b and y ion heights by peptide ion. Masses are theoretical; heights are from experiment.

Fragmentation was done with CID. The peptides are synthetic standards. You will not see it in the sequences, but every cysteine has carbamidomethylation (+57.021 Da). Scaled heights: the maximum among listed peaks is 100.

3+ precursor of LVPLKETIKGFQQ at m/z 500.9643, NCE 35
m/z = 147.076, rel = 1, annotation = y1
m/z = 213.160, rel = 7, annotation = b2
m/z = 275.135, rel = 1, annotation = y2
m/z = 276.199, rel = 1, annotation = b5 2+
m/z = 304.164, rel = 1, annotation = y5 2+
m/z = 310.213, rel = 1, annotation = b3
m/z = 340.721, rel = 1, annotation = b6 2+
m/z = 391.245, rel = 1, annotation = b7 2+
m/z = 411.229, rel = 1, annotation = y7 2+
m/z = 422.203, rel = 1, annotation = y3
m/z = 423.297, rel = 1, annotation = b4
m/z = 447.787, rel = 1, annotation = b8 2+
m/z = 475.751, rel = 1, annotation = y8 2+
m/z = 479.225, rel = 1, annotation = y4
m/z = 539.798, rel = 1, annotation = y9 2+
m/z = 551.392, rel = 1, annotation = b5
m/z = 596.340, rel = 1, annotation = y10 2+
m/z = 607.320, rel = 1, annotation = y5
m/z = 613.879, rel = 1, annotation = b11 2+
m/z = 644.867, rel = 100, annotation = y11 2+
m/z = 677.908, rel = 4, annotation = b12 2+
m/z = 694.401, rel = 1, annotation = y12 2+
m/z = 720.404, rel = 1, annotation = y6
m/z = 781.482, rel = 1, annotation = b7
m/z = 821.452, rel = 1, annotation = y7
m/z = 894.566, rel = 1, annotation = b8
m/z = 950.494, rel = 1, annotation = y8
m/z = 1078.589, rel = 1, annotation = y9
m/z = 1226.751, rel = 1, annotation = b11

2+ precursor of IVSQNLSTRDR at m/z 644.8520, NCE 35
m/z = 213.160, rel = 5, annotation = b2
m/z = 290.146, rel = 7, annotation = y2
m/z = 300.192, rel = 3, annotation = b3
m/z = 317.667, rel = 1, annotation = y5 2+
m/z = 374.209, rel = 1, annotation = y6 2+
m/z = 428.250, rel = 3, annotation = b4
m/z = 431.230, rel = 3, annotation = y7 2+
m/z = 446.247, rel = 2, annotation = y3
m/z = 495.260, rel = 6, annotation = y8 2+
m/z = 500.283, rel = 3, annotation = b9 2+
m/z = 538.776, rel = 24, annotation = y9 2+
m/z = 542.293, rel = 4, annotation = b5
m/z = 547.295, rel = 2, annotation = y4
m/z = 557.796, rel = 2, annotation = b10 2+
m/z = 588.310, rel = 9, annotation = y10 2+
m/z = 634.327, rel = 4, annotation = y5
m/z = 655.377, rel = 2, annotation = b6
m/z = 742.409, rel = 1, annotation = b7
m/z = 747.411, rel = 2, annotation = y6
m/z = 843.457, rel = 2, annotation = b8
m/z = 861.454, rel = 3, annotation = y7
m/z = 989.512, rel = 1, annotation = y8
m/z = 999.558, rel = 8, annotation = b9
m/z = 1076.544, rel = 3, annotation = y9
m/z = 1114.585, rel = 100, annotation = b10
m/z = 1175.613, rel = 1, annotation = y10

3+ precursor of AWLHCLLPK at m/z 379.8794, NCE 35
m/z = 147.113, rel = 1, annotation = y1
m/z = 179.128, rel = 1, annotation = y3 2+
m/z = 235.670, rel = 1, annotation = y4 2+
m/z = 244.166, rel = 2, annotation = y2
m/z = 254.637, rel = 1, annotation = b4 2+
m/z = 258.124, rel = 17, annotation = b2
m/z = 315.686, rel = 2, annotation = y5 2+
m/z = 334.652, rel = 1, annotation = b5 2+
m/z = 357.250, rel = 1, annotation = y3
m/z = 371.208, rel = 1, annotation = b3
m/z = 384.215, rel = 1, annotation = y6 2+
m/z = 391.194, rel = 1, annotation = b6 2+
m/z = 440.757, rel = 100, annotation = y7 2+
m/z = 447.736, rel = 1, annotation = b7 2+
m/z = 470.334, rel = 1, annotation = y4
m/z = 496.263, rel = 1, annotation = b8 2+
m/z = 508.267, rel = 1, annotation = b4
m/z = 533.797, rel = 9, annotation = y8 2+
m/z = 630.364, rel = 2, annotation = y5
m/z = 668.297, rel = 1, annotation = b5
m/z = 767.423, rel = 1, annotation = y6
m/z = 781.381, rel = 1, annotation = b6
m/z = 880.507, rel = 1, annotation = y7
m/z = 894.465, rel = 1, annotation = b7

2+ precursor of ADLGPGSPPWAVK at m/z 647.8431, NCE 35
m/z = 187.071, rel = 1, annotation = b2
m/z = 246.181, rel = 3, annotation = y2
m/z = 300.155, rel = 3, annotation = b3
m/z = 317.218, rel = 5, annotation = y3
m/z = 349.205, rel = 1, annotation = y6 2+
m/z = 357.177, rel = 17, annotation = b4
m/z = 392.721, rel = 1, annotation = y7 2+
m/z = 421.232, rel = 1, annotation = y8 2+
m/z = 454.230, rel = 1, annotation = b5
m/z = 469.758, rel = 57, annotation = y9 2+
m/z = 498.269, rel = 34, annotation = y10 2+
m/z = 503.298, rel = 1, annotation = y4
m/z = 511.251, rel = 6, annotation = b6
m/z = 554.811, rel = 52, annotation = y11 2+
m/z = 598.283, rel = 47, annotation = b7
m/z = 600.350, rel = 4, annotation = y5
m/z = 612.325, rel = 2, annotation = y12 2+
m/z = 695.336, rel = 1, annotation = b8
m/z = 697.403, rel = 100, annotation = y6
m/z = 784.435, rel = 14, annotation = y7
m/z = 792.389, rel = 1, annotation = b9
m/z = 841.457, rel = 6, annotation = y8
m/z = 938.509, rel = 67, annotation = y9
m/z = 978.468, rel = 6, annotation = b10
m/z = 995.531, rel = 21, annotation = y10
m/z = 1049.505, rel = 6, annotation = b11
m/z = 1108.615, rel = 1, annotation = y11
m/z = 1148.573, rel = 16, annotation = b12

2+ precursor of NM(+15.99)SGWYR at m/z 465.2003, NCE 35
m/z = 175.119, rel = 6, annotation = y1
m/z = 262.086, rel = 47, annotation = b2
m/z = 291.145, rel = 1, annotation = y4 2+
m/z = 334.661, rel = 1, annotation = y5 2+
m/z = 338.182, rel = 23, annotation = y2
m/z = 349.118, rel = 6, annotation = b3
m/z = 406.139, rel = 3, annotation = b4
m/z = 524.262, rel = 9, annotation = y3
m/z = 581.283, rel = 37, annotation = y4
m/z = 592.218, rel = 3, annotation = b5
m/z = 668.315, rel = 100, annotation = y5
m/z = 755.282, rel = 2, annotation = b6
m/z = 815.350, rel = 1, annotation = y6

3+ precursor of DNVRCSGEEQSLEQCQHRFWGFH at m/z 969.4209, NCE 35
m/z = 303.145, rel = 2, annotation = y2
m/z = 323.142, rel = 1, annotation = b5 2+
m/z = 329.146, rel = 1, annotation = b3
m/z = 347.161, rel = 1, annotation = y5 2+
m/z = 360.167, rel = 7, annotation = y3
m/z = 395.169, rel = 1, annotation = b7 2+
m/z = 425.211, rel = 1, annotation = y6 2+
m/z = 459.690, rel = 1, annotation = b8 2+
m/z = 485.247, rel = 3, annotation = b4
m/z = 493.741, rel = 3, annotation = y7 2+
m/z = 524.212, rel = 1, annotation = b9 2+
m/z = 546.246, rel = 7, annotation = y4
m/z = 557.770, rel = 1, annotation = y8 2+
m/z = 588.241, rel = 1, annotation = b10 2+
m/z = 631.757, rel = 3, annotation = b11 2+
m/z = 637.785, rel = 3, annotation = y9 2+
m/z = 645.277, rel = 2, annotation = b5
m/z = 688.299, rel = 1, annotation = b12 2+
m/z = 693.314, rel = 23, annotation = y5
m/z = 701.815, rel = 4, annotation = y10 2+
m/z = 732.309, rel = 3, annotation = b6
m/z = 752.820, rel = 2, annotation = b13 2+
m/z = 789.331, rel = 3, annotation = b7
m/z = 816.850, rel = 1, annotation = b14 2+
m/z = 849.415, rel = 25, annotation = y6
m/z = 896.865, rel = 1, annotation = b15 2+
m/z = 918.373, rel = 75, annotation = b8
m/z = 930.423, rel = 3, annotation = y14 2+
m/z = 986.474, rel = 14, annotation = y7
m/z = 1029.424, rel = 13, annotation = b17 2+
m/z = 1047.416, rel = 16, annotation = b9
m/z = 1059.466, rel = 1, annotation = y16 2+
m/z = 1087.977, rel = 5, annotation = y17 2+
m/z = 1107.474, rel = 33, annotation = b18 2+
m/z = 1114.533, rel = 6, annotation = y8
m/z = 1131.493, rel = 5, annotation = y18 2+
m/z = 1175.475, rel = 9, annotation = b10
m/z = 1181.008, rel = 25, annotation = b19 2+
m/z = 1262.507, rel = 6, annotation = b11
m/z = 1274.564, rel = 62, annotation = y9
m/z = 1289.559, rel = 3, annotation = y20 2+
m/z = 1302.559, rel = 26, annotation = b21 2+
m/z = 1339.093, rel = 1, annotation = y21 2+
m/z = 1376.093, rel = 100, annotation = b22 2+
m/z = 1402.622, rel = 4, annotation = y10
m/z = 1504.633, rel = 13, annotation = b13
m/z = 1531.665, rel = 3, annotation = y11
m/z = 1632.692, rel = 3, annotation = b14
m/z = 1644.749, rel = 1, annotation = y12
m/z = 1731.781, rel = 1, annotation = y13
m/z = 1792.723, rel = 1, annotation = b15
m/z = 1859.839, rel = 1, annotation = y14
m/z = 1920.781, rel = 2, annotation = b16
m/z = 1988.882, rel = 1, annotation = y15

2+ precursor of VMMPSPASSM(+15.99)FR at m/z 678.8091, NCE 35
m/z = 231.116, rel = 11, annotation = b2
m/z = 322.187, rel = 1, annotation = y2
m/z = 362.157, rel = 12, annotation = b3
m/z = 406.192, rel = 10, annotation = y7 2+
m/z = 449.708, rel = 3, annotation = y8 2+
m/z = 459.209, rel = 3, annotation = b4
m/z = 469.223, rel = 1, annotation = y3
m/z = 498.234, rel = 79, annotation = y9 2+
m/z = 546.241, rel = 10, annotation = b5
m/z = 556.255, rel = 2, annotation = y4
m/z = 563.755, rel = 100, annotation = y10 2+
m/z = 643.287, rel = 6, annotation = y5
m/z = 643.294, rel = 6, annotation = b6
m/z = 714.324, rel = 4, annotation = y6
m/z = 714.331, rel = 4, annotation = b7
m/z = 801.363, rel = 2, annotation = b8
m/z = 811.377, rel = 27, annotation = y7
m/z = 888.395, rel = 1, annotation = b9
m/z = 898.409, rel = 5, annotation = y8
m/z = 995.461, rel = 95, annotation = y9
m/z = 1035.431, rel = 1, annotation = b10
m/z = 1126.502, rel = 11, annotation = y10
m/z = 1182.499, rel = 2, annotation = b11

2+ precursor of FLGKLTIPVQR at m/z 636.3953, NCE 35
m/z = 261.160, rel = 6, annotation = b2
m/z = 280.184, rel = 1, annotation = b5 2+
m/z = 303.178, rel = 2, annotation = y2
m/z = 306.695, rel = 1, annotation = y5 2+
m/z = 318.181, rel = 3, annotation = b3
m/z = 357.219, rel = 1, annotation = y6 2+
m/z = 387.250, rel = 1, annotation = b7 2+
m/z = 402.246, rel = 2, annotation = y3
m/z = 446.276, rel = 19, annotation = b4
m/z = 477.808, rel = 13, annotation = y8 2+
m/z = 485.310, rel = 1, annotation = b9 2+
m/z = 499.299, rel = 88, annotation = y4
m/z = 506.319, rel = 40, annotation = y9 2+
m/z = 549.340, rel = 1, annotation = b10 2+
m/z = 559.360, rel = 38, annotation = b5
m/z = 562.861, rel = 11, annotation = y10 2+
m/z = 612.383, rel = 30, annotation = y5
m/z = 660.408, rel = 11, annotation = b6
m/z = 713.430, rel = 100, annotation = y6
m/z = 773.492, rel = 35, annotation = b7
m/z = 826.515, rel = 93, annotation = y7
m/z = 870.545, rel = 1, annotation = b8
m/z = 954.609, rel = 3, annotation = y8
m/z = 969.613, rel = 2, annotation = b9
m/z = 1011.631, rel = 18, annotation = y9
m/z = 1097.672, rel = 3, annotation = b10
m/z = 1124.715, rel = 1, annotation = y10

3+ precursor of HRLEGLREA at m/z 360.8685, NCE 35
m/z = 147.587, rel = 4, annotation = b2 2+
m/z = 204.129, rel = 1, annotation = b3 2+
m/z = 219.098, rel = 1, annotation = y2
m/z = 244.645, rel = 2, annotation = y4 2+
m/z = 268.651, rel = 19, annotation = b4 2+
m/z = 273.156, rel = 1, annotation = y5 2+
m/z = 294.167, rel = 7, annotation = b2
m/z = 297.161, rel = 4, annotation = b5 2+
m/z = 337.677, rel = 100, annotation = y6 2+
m/z = 353.703, rel = 2, annotation = b6 2+
m/z = 375.199, rel = 6, annotation = y3
m/z = 407.251, rel = 1, annotation = b3
m/z = 472.270, rel = 12, annotation = y8 2+
m/z = 488.283, rel = 11, annotation = y4
m/z = 536.294, rel = 2, annotation = b4
m/z = 545.304, rel = 10, annotation = y5
m/z = 593.315, rel = 1, annotation = b5
m/z = 674.347, rel = 1, annotation = y6
m/z = 706.399, rel = 1, annotation = b6
m/z = 787.431, rel = 1, annotation = y7
m/z = 862.501, rel = 1, annotation = b7